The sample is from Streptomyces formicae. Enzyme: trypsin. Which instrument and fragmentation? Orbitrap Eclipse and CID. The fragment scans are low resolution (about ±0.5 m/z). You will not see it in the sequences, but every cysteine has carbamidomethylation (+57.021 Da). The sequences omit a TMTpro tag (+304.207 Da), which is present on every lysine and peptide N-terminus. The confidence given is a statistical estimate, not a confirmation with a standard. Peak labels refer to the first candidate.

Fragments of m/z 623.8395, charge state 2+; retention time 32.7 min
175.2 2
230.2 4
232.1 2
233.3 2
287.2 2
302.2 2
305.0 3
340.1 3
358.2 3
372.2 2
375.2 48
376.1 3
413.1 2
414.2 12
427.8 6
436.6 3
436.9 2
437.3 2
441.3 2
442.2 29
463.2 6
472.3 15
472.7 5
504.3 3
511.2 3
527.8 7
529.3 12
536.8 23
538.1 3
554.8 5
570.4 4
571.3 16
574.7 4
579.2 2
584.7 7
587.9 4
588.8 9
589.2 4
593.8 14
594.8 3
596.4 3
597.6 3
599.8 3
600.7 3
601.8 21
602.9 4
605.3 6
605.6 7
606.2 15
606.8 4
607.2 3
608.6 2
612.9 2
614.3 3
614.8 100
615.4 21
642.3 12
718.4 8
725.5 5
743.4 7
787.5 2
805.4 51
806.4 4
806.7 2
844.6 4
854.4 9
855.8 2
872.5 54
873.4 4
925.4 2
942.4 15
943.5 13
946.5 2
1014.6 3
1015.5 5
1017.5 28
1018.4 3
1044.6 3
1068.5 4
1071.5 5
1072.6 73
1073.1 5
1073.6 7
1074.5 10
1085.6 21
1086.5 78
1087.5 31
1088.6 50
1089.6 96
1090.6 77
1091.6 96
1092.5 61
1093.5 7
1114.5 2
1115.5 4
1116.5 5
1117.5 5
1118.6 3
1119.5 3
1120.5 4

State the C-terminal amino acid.
Arginine [R].

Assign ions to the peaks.
y1 175.2 | y2-NH3 287.2 | y3-NH3 358.2 | y3 375.2 | y3 isotope 376.1 | a1 414.2 | b1 442.2 | b6++ 472.3 | y4 504.3 | b2-H2O 511.2 | b2 529.3 | b7++ 536.8 | y5 605.3 | a3 614.3 | prec-H2O++ 614.8 | b3 642.3 | y6 718.4 | b4-H2O 725.5 | b4 743.4 | y7 805.4 | y7 isotope 806.4 | b5-H2O 854.4 | b5 872.5 | b5 isotope 873.4 | b7 1072.6

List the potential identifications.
{"HSLTEAER": 0.99}

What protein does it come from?
Xaa-Pro aminopeptidase (KY5_3975, A0A291QC02), residues 152 to 159.

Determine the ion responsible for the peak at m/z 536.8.
m/z: 536.8 | Ion: b7++ | Description: the first 7 residues (HSLTEAE), charge 2+